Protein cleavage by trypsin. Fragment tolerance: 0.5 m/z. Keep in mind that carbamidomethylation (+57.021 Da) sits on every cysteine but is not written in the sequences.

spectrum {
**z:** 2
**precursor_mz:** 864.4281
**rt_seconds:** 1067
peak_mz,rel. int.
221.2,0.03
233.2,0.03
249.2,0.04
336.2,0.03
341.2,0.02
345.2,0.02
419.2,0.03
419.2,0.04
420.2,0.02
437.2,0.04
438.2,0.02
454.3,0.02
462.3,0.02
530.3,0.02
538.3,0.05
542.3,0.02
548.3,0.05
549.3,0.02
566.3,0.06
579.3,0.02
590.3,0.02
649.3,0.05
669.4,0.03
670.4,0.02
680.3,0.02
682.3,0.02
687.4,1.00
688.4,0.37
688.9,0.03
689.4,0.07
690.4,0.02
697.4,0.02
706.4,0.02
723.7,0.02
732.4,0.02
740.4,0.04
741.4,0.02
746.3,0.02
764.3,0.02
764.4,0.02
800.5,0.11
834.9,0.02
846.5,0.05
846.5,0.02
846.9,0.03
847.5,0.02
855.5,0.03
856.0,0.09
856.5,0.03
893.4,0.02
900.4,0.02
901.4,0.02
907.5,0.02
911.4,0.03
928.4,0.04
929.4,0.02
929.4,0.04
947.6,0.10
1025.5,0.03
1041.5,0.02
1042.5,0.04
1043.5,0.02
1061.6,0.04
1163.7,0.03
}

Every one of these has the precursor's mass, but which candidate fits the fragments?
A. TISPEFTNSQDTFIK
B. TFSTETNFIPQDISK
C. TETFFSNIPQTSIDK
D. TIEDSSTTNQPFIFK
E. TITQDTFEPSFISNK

(B)
Matched b and y ions: 1 for A, 13 for B, 2 for C, 3 for D and 1 for E.

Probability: 99%
Fragment matches:
462.3	y4
590.3	y5
687.4	y6
800.5	y7
947.6	y8
1061.6	y9
740.4	y13^2+
249.2	b2
336.2	b3
437.2	b4
566.3	b5
928.4	b8
1041.5	b9
669.4	y6-H2O
419.2	b4-H2O
548.3	b5-H2O
649.3	b6-H2O
911.4	b8-NH3
221.2	a2
538.3	a5
900.4	a8
855.5	p-H2O^2+
549.3	b5-H2O isotope
688.4	y6 isotope
929.4	b8 isotope